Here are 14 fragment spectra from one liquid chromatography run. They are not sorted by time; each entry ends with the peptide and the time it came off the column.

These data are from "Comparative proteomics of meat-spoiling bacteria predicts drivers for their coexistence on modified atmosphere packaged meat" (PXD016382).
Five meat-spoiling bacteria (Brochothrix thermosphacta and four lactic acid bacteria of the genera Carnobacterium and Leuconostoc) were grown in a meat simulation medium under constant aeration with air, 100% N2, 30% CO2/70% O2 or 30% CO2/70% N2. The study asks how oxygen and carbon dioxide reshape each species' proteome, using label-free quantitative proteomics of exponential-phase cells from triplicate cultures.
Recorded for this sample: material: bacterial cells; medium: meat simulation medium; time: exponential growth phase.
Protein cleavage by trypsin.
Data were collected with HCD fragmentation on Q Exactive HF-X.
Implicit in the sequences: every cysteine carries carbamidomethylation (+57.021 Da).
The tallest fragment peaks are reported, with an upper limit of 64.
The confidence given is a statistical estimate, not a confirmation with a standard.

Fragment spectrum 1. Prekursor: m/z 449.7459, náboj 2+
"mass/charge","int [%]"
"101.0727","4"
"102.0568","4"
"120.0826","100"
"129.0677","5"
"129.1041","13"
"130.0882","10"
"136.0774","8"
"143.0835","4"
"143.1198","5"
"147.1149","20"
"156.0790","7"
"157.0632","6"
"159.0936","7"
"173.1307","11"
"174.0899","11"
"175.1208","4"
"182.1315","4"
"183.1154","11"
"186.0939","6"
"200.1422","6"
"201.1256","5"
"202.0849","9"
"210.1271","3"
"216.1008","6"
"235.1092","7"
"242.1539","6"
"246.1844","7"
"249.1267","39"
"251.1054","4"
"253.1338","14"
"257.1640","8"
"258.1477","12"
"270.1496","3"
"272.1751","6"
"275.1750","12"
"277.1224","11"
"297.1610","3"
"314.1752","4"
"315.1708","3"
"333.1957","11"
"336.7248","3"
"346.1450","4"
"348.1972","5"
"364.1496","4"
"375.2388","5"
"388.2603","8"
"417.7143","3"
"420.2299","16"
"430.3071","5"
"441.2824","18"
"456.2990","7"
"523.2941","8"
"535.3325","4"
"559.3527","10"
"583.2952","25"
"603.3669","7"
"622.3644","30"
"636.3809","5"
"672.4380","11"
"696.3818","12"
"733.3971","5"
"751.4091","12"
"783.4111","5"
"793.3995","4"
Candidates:
1. FESFIQK, probability 90%
Fragment assignments:
147.1149,y1
275.1750,y2
388.2603,y3
535.3325,y4
622.3644,y5
751.4091,y6
277.1224,b2
129.1041,y1-H2O
130.0882,y1-NH3
257.1640,y2-H2O
258.1477,y2-NH3
733.3971,y6-H2O
346.1450,b3-H2O
249.1267,a2
235.1092,internal-SF
242.1539,internal-IQ
348.1972,internal-SFI
101.0727,Q immonium
102.0568,E immonium
120.0826,F immonium
Probable second peptide in the scan: NSLYSWK [z=2] - b2 202.0849, b3 315.1708, y2 333.1957, y3 420.2299, y4 583.2952, y5 696.3818, y6 783.4111
RT: 41.4 min

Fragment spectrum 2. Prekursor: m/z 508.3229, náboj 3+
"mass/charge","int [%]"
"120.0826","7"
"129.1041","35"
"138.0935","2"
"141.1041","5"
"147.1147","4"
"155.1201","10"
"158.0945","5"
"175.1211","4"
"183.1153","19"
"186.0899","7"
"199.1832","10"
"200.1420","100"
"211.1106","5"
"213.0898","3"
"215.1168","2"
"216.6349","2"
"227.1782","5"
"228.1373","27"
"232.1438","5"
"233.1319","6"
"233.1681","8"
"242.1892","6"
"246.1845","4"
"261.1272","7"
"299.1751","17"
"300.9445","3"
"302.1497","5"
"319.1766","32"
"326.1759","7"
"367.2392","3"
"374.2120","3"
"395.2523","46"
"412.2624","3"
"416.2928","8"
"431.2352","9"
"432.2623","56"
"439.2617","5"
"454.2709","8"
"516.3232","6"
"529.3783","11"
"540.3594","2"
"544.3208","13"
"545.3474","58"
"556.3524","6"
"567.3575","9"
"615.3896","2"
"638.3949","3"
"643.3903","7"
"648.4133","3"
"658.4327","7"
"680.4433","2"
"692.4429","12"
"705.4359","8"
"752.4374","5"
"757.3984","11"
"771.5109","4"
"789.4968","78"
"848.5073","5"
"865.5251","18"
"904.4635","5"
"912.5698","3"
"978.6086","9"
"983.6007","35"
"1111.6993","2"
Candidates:
1. INALKPDLIIISGR, probability 99%
Fragment assignments:
175.1211,y1
232.1438,y2
319.1766,y3
432.2623,y4
216.6349,y4++
545.3474,y5
658.4327,y6
771.5109,y7
983.6007,y9
1111.6993,y10
556.3524,y10++
648.4133,y12++
705.4359,y13++
228.1373,b2
299.1751,b3
412.2624,b4
540.3594,b5
752.4374,b7
865.5251,b8
978.6086,b9
158.0945,y1-NH3
215.1168,y2-NH3
302.1497,y3-NH3
211.1106,b2-NH3
200.1420,a2
186.0899,internal-NA
199.1832,internal-LI-CO
213.0898,internal-PD
227.1782,internal-LI
242.1892,internal-LK
326.1759,internal-PDL
439.2617,internal-PDLI
454.2709,internal-LKPD
Probable second peptide in the scan: NLPYIGIVK [z=2] - y1 147.1147, y2 246.1845, y4 416.2928, y5 529.3783, y6 692.4429, y7 789.4968
RT: 52.5 min

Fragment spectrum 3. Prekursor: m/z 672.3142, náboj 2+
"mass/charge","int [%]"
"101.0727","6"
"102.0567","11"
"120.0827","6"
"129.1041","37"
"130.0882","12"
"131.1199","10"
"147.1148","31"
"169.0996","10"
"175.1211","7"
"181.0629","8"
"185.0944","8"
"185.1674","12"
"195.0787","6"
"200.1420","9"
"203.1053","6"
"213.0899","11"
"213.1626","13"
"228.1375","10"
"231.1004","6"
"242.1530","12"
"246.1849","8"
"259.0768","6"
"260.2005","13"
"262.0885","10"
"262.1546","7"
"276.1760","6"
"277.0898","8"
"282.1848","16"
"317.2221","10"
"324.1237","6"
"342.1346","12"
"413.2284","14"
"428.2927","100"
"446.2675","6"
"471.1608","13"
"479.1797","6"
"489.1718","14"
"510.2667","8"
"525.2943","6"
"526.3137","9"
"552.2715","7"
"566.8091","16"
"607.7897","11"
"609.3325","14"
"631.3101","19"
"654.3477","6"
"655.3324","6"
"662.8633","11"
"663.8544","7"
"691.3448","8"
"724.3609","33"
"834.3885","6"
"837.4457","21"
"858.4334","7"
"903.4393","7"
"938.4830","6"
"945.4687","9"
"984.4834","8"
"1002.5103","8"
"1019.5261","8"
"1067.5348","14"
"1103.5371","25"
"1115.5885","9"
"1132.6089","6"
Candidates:
1. ETEM(ox)IDYEAVK, probability 99%
Fragment assignments:
147.1148,y1
246.1849,y2
317.2221,y3
446.2675,y4
609.3325,y5
724.3609,y6
837.4457,y7
984.4834,y8
607.7897,y10++
231.1004,b2
129.1041,y1-H2O
130.0882,y1-NH3
213.0899,b2-H2O
342.1346,b3-H2O
489.1718,b4-H2O
102.0567,a1
203.1053,a2
RT: 37.9 min

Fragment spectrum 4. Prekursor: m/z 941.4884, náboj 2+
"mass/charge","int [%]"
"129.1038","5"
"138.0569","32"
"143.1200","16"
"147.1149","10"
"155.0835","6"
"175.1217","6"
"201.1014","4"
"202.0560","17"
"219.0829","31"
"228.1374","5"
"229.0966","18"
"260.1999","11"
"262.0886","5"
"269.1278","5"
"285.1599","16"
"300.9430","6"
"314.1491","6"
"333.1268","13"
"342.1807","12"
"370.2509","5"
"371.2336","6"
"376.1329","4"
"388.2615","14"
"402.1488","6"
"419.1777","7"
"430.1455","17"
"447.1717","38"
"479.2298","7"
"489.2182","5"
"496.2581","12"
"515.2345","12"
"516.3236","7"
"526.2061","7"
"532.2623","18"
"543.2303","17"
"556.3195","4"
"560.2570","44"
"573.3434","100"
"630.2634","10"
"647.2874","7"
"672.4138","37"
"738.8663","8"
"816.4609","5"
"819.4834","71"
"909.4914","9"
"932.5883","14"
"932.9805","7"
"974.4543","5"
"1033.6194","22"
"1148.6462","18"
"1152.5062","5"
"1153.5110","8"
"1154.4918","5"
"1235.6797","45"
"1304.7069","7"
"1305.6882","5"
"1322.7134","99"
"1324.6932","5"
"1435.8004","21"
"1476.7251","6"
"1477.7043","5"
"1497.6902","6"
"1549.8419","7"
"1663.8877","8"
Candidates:
1. AM(ox)NNLSSDTIFVGQQLK, probability 99%
Fragment assignments:
147.1149,y1
260.1999,y2
388.2615,y3
516.3236,y4
573.3434,y5
672.4138,y6
819.4834,y7
1033.6194,y9
1148.6462,y10
1235.6797,y11
1322.7134,y12
1435.8004,y13
1549.8419,y14
1663.8877,y15
219.0829,b2
333.1268,b3
447.1717,b4
560.2570,b5
647.2874,b6
129.1038,y1-H2O
370.2509,y3-H2O
371.2336,y3-NH3
556.3195,y5-NH3
1304.7069,y12-H2O
1305.6882,y12-NH3
155.0835,b2-CH4SO
269.1278,b3-CH4SO
430.1455,b4-NH3
496.2581,b5-CH4SO
543.2303,b5-NH3
630.2634,b6-NH3
419.1777,a4
532.2623,a5
909.4914,precursor-CH4SO++
932.9805,precursor-NH3++
201.1014,internal-NN-CO
228.1374,internal-NL
229.0966,internal-NN
262.0886,internal-M(ox)N
285.1599,internal-VGQ
314.1491,internal-GQQ
342.1807,internal-NNL
376.1329,internal-M(ox)NN
489.2182,internal-M(ox)NNL
RT: 50.4 min

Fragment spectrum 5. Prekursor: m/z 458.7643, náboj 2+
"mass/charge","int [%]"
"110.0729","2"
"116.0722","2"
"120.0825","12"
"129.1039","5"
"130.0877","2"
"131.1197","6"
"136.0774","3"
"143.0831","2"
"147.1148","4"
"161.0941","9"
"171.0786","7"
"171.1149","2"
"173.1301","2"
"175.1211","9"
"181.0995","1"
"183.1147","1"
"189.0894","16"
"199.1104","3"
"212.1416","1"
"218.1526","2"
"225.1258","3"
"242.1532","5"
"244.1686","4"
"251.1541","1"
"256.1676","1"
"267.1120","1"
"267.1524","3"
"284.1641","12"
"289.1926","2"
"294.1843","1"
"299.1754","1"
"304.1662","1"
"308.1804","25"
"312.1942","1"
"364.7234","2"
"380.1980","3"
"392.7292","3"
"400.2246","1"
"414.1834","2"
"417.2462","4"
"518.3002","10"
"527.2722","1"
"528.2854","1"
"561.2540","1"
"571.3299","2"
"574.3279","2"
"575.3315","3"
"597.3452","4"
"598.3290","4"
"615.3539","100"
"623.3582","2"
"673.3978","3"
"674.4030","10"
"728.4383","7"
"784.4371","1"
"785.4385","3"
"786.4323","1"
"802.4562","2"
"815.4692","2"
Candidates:
1. TSIPTIER, probability 99%
Fragment assignments:
175.1211,y1
304.1662,y2
417.2462,y3
518.3002,y4
615.3539,y5
308.1804,y5++
728.4383,y6
364.7234,y6++
815.4692,y7
189.0894,b2
400.2246,y3-NH3
597.3452,y5-H2O
598.3290,y5-NH3
299.1754,y5-H2O++
171.0786,b2-H2O
284.1641,b3-H2O
161.0941,a2
171.1149,internal-PT-CO
181.0995,internal-PT-H2O
199.1104,internal-PT
294.1843,internal-IPT-H2O
312.1942,internal-IPT
RT: 38.3 min

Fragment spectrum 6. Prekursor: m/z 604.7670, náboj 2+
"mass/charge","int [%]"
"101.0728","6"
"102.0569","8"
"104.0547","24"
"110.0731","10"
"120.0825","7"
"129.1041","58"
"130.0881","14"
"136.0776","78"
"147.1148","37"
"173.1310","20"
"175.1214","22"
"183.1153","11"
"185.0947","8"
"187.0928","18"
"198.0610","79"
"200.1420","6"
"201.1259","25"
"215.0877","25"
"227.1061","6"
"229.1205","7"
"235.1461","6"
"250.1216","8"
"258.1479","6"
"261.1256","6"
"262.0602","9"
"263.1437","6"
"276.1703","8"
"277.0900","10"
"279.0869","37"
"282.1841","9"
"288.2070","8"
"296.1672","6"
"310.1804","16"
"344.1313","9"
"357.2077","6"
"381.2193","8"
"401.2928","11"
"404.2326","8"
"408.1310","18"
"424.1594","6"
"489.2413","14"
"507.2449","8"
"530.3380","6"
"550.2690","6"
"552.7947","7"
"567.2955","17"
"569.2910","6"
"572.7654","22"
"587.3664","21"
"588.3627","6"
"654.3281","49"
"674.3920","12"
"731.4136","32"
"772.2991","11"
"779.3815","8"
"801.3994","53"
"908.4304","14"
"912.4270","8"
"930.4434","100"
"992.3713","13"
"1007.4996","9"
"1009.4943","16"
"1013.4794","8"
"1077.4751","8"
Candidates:
1. MM(ox)EFSYQTR, probability 90%
2. M(ox)MEFSYQTR, probability 5%
The doubt is over which residue is modified.
Fragment assignments for the first candidate:
175.1214,y1
276.1703,y2
404.2326,y3
567.2955,y4
654.3281,y5
801.3994,y6
930.4434,y7
1077.4751,y8
279.0869,b2
408.1310,b3
550.2690,y4-NH3
912.4270,y7-H2O
1013.4794,y8-CH4SO
215.0877,b2-CH4SO
344.1313,b3-CH4SO
572.7654,precursor-CH4SO++
424.1594,internal-M(ox)EF
101.0728,Q immonium
102.0569,E immonium
104.0547,M immonium
120.0825,F immonium
136.0776,Y immonium
RT: 37.2 min

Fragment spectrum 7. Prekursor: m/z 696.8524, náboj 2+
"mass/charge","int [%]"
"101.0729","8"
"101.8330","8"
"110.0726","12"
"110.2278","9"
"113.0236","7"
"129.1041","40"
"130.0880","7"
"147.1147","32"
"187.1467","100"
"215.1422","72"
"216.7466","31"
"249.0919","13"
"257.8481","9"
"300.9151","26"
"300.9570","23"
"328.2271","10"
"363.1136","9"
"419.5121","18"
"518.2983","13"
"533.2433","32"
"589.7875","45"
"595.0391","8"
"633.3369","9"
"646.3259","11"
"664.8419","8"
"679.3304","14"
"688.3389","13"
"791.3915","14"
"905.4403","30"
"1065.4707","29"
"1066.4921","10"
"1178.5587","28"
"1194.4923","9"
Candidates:
1. TILCNSADNKEK, probability 99%
Fragment assignments:
147.1147,y1
518.2983,y4
633.3369,y5
791.3915,y7
905.4403,y8
1065.4707,y9
533.2433,y9++
1178.5587,y10
589.7875,y10++
646.3259,y11++
215.1422,b2
328.2271,b3
129.1041,y1-H2O
130.0880,y1-NH3
187.1467,a2
688.3389,precursor-NH3++
RT: 26.1 min

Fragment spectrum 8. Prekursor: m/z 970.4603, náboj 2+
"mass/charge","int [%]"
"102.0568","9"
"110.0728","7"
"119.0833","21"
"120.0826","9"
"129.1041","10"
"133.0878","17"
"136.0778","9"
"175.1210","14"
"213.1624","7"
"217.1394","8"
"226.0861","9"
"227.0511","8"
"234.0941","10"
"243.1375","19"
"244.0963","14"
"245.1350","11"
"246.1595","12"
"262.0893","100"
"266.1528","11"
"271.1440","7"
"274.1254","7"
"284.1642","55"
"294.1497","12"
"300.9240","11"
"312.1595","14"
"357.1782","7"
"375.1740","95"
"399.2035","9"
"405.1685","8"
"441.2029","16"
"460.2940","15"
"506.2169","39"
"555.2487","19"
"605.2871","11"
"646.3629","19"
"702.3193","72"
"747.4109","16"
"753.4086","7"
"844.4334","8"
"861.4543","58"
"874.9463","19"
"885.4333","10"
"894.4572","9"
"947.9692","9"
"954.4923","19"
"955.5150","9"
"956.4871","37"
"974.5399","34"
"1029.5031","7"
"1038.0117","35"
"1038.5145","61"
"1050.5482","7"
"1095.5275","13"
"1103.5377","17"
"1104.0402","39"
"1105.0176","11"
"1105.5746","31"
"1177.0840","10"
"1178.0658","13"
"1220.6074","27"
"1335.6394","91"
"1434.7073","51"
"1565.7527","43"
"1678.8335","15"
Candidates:
1. TCIMVDDMINTGETLAR, probability 99%
Fragment assignments:
175.1210,y1
246.1595,y2
460.2940,y4
646.3629,y6
747.4109,y7
861.4543,y8
974.5399,y9
1105.5746,y10
1220.6074,y11
1335.6394,y12
1434.7073,y13
1565.7527,y14
1678.8335,y15
262.0893,b2
375.1740,b3
506.2169,b4
605.2871,b5
844.4334,y8-NH3
234.0941,a2
217.1394,internal-IM-CO
245.1350,internal-IM
274.1254,internal-CI
405.1685,internal-CIM
102.0568,E immonium
RT: 57.1 min

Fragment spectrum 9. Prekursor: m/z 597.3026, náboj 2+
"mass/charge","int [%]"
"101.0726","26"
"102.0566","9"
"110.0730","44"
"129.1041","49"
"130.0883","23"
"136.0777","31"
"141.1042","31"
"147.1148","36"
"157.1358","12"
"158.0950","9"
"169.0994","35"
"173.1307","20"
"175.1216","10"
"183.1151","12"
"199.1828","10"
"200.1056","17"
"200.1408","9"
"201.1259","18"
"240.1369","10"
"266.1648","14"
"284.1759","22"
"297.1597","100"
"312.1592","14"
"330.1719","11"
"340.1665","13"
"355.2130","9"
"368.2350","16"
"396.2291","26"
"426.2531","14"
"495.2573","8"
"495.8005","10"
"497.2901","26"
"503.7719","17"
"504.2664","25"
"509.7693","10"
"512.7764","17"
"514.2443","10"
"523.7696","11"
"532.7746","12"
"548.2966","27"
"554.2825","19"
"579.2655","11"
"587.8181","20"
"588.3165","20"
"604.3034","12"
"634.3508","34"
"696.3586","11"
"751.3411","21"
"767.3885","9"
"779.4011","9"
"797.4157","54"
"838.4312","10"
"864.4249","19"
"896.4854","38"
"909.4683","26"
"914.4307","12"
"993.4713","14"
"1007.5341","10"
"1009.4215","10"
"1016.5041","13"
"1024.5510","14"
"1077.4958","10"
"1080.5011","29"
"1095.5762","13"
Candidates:
1. ISELM(ox)EEAQK, probability 90%
Fragment assignments:
147.1148,y1
604.3034,y5
751.3411,y6
864.4249,y7
993.4713,y8
1080.5011,y9
201.1259,b2
330.1719,b3
129.1041,y1-H2O
130.0883,y1-NH3
1016.5041,y9-CH4SO
183.1151,b2-H2O
312.1592,b3-H2O
173.1307,a2
101.0726,Q immonium
102.0566,E immonium
RT: 30.7 min

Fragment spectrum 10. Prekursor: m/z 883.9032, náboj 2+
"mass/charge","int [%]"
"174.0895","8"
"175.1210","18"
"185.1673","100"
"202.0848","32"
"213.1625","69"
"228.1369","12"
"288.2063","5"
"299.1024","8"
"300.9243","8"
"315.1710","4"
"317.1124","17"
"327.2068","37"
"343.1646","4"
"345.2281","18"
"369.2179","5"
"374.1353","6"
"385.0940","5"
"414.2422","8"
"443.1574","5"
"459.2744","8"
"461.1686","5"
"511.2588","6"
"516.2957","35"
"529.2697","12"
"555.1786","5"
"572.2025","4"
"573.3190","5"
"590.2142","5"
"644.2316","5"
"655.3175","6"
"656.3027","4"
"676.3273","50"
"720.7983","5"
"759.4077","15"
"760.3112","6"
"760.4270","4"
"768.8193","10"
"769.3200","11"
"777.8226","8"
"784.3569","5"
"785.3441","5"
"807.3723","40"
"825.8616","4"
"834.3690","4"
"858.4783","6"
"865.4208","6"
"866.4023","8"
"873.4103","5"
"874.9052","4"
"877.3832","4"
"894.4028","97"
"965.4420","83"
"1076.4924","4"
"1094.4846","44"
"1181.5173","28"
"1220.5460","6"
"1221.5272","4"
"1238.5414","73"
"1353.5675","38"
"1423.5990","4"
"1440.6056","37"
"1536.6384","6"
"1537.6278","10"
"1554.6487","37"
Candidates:
1. VINSDGSEASMCGNGLR, probability 99%
Fragment assignments:
175.1210,y1
288.2063,y2
345.2281,y3
459.2744,y4
516.2957,y5
676.3273,y6
807.3723,y7
894.4028,y8
965.4420,y9
1094.4846,y10
1181.5173,y11
1238.5414,y12
1353.5675,y13
1440.6056,y14
720.7983,y14++
1554.6487,y15
777.8226,y15++
834.3690,y16++
213.1625,b2
327.2068,b3
414.2422,b4
529.2697,b5
873.4103,b9
877.3832,y8-NH3
1536.6384,y15-H2O
1537.6278,y15-NH3
768.8193,y15-H2O++
769.3200,y15-NH3++
825.8616,y16-NH3++
511.2588,b5-H2O
655.3175,b7-H2O
656.3027,b7-NH3
784.3569,b8-H2O
785.3441,b8-NH3
185.1673,a2
874.9052,precursor-H2O++
174.0895,internal-NS-CO
202.0848,internal-NS
228.1369,internal-IN
299.1024,internal-NSD-H2O
315.1710,internal-INS
317.1124,internal-NSD
374.1353,internal-NSDG
RT: 35.6 min

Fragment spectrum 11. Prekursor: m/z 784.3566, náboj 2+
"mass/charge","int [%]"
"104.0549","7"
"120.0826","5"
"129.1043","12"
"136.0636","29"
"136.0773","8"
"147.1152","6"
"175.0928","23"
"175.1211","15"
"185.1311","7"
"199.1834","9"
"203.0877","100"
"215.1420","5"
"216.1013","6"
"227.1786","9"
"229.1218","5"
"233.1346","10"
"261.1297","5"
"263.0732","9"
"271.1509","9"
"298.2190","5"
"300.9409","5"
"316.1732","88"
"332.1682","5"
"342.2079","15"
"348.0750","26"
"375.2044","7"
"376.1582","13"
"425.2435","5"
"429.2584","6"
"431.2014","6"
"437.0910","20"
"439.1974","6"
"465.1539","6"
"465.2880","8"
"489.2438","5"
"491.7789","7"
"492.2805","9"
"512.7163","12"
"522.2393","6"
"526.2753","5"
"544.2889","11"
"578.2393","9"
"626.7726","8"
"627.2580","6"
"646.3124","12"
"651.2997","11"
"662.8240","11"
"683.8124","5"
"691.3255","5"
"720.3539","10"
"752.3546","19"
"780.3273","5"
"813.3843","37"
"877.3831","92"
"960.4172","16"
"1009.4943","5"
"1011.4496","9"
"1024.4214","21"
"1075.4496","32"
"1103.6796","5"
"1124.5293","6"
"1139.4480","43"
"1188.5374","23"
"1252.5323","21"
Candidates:
1. MAILDM(ox)PEEM(ox)AER, probability 99%
Fragment assignments:
175.1211,y1
375.2044,y3
522.2393,y4
780.3273,y6
877.3831,y7
439.1974,y7++
1024.4214,y8
512.7163,y8++
1139.4480,y9
1252.5323,y10
626.7726,y10++
203.0877,b2
316.1732,b3
429.2584,b4
544.2889,b5
691.3255,b6
813.3843,y7-CH4SO
960.4172,y8-CH4SO
1075.4496,y9-CH4SO
1188.5374,y10-CH4SO
526.2753,b5-H2O
175.0928,a2
752.3546,precursor-CH4SO++
185.1311,internal-AI
199.1834,internal-IL-CO
227.1786,internal-IL
229.1218,internal-LD
263.0732,internal-DM(ox)
298.2190,internal-AIL
342.2079,internal-ILD
376.1582,internal-LDM(ox)
489.2438,internal-ILDM(ox)
104.0549,M immonium
RT: 42.8 min

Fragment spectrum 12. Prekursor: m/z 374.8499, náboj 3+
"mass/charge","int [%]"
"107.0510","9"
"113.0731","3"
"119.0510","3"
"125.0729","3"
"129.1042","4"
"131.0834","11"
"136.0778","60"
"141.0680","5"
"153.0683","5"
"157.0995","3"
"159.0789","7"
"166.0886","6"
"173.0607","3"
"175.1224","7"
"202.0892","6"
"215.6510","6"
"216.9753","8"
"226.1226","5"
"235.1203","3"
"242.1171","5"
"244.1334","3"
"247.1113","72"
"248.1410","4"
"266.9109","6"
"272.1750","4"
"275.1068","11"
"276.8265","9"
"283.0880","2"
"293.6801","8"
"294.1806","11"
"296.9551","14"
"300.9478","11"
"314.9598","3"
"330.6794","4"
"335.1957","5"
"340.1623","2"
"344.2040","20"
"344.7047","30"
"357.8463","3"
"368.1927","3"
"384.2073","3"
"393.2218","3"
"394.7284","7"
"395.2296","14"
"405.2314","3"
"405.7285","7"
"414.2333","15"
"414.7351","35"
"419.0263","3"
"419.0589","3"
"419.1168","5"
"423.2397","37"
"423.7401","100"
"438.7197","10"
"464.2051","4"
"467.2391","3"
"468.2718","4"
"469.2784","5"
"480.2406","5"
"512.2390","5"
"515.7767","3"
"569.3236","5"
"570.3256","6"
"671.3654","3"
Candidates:
1. VM(ox)TDDDVRR, probability 90%
Fragment assignments:
175.1224,y1
215.6510,y3++
330.6794,y5++
438.7197,y7++
512.2390,y8++
247.1113,b2
480.2406,y8-CH4SO++
RT: 22.1 min

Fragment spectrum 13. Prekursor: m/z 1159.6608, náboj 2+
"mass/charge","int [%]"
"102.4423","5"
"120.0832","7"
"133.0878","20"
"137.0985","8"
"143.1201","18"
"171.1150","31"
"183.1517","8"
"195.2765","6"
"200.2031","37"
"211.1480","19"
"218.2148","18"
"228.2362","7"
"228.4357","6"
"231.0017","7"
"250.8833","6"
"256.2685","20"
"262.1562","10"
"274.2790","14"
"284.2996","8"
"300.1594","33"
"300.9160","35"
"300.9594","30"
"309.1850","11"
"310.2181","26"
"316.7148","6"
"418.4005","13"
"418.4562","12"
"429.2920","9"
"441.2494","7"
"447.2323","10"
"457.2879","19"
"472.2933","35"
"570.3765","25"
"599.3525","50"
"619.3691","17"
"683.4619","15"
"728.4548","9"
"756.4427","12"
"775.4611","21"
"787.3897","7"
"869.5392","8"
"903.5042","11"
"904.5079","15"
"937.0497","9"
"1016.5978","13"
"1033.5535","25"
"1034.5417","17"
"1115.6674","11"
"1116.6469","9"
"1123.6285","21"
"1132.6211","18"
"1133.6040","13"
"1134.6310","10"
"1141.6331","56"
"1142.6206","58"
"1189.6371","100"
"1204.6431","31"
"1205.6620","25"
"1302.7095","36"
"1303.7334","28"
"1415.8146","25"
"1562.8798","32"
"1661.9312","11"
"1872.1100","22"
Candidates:
1. GLEFPIVFLIGVEEGVFPLSR, probability 99%
Fragment assignments:
262.1562,y2
472.2933,y4
619.3691,y5
775.4611,y7
904.5079,y8
1033.5535,y9
1132.6211,y10
1189.6371,y11
1302.7095,y12
1415.8146,y13
1562.8798,y14
1661.9312,y15
1872.1100,y17
171.1150,b2
300.1594,b3
447.2323,b4
756.4427,b7
903.5042,b8
1016.5978,b9
143.1201,a2
310.2181,internal-PIV
457.2879,internal-FPIV
570.3765,internal-PIVFL
683.4619,internal-PIVFLI
120.0832,F immonium
RT: 69.4 min

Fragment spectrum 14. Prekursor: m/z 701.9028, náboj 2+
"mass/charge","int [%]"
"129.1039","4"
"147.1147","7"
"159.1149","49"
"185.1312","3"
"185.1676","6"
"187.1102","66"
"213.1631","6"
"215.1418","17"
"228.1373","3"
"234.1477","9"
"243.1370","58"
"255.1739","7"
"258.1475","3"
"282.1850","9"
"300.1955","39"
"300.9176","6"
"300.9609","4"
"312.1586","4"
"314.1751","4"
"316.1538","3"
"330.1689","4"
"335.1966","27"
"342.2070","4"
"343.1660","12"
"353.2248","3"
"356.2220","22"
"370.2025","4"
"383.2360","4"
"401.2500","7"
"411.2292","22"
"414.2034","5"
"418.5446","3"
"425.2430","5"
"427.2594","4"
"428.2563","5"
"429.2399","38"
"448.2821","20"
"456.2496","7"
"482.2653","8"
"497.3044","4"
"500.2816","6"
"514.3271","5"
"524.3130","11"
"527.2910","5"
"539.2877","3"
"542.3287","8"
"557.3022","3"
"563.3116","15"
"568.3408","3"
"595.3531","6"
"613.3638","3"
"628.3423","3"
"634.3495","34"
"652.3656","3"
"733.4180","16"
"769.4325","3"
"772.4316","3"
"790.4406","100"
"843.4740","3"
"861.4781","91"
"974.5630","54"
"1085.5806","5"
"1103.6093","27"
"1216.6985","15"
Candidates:
1. SVLELAGVADITSK, probability 99%
Fragment assignments:
147.1147,y1
234.1477,y2
335.1966,y3
448.2821,y4
563.3116,y5
634.3495,y6
733.4180,y7
790.4406,y8
861.4781,y9
974.5630,y10
1103.6093,y11
1216.6985,y12
187.1102,b2
300.1955,b3
429.2399,b4
542.3287,b5
613.3638,b6
129.1039,y1-H2O
772.4316,y8-H2O
843.4740,y9-H2O
282.1850,b3-H2O
411.2292,b4-H2O
524.3130,b5-H2O
595.3531,b6-H2O
159.1149,a2
514.3271,a5
185.1312,internal-LA
185.1676,internal-VL-CO
213.1631,internal-VL
215.1418,internal-IT
228.1373,internal-AGV
243.1370,internal-LE
312.1586,internal-DIT-H2O
314.1751,internal-ELA
330.1689,internal-DIT
342.2070,internal-VLE
343.1660,internal-GVAD
356.2220,internal-LEL
427.2594,internal-LELA
RT: 55.6 min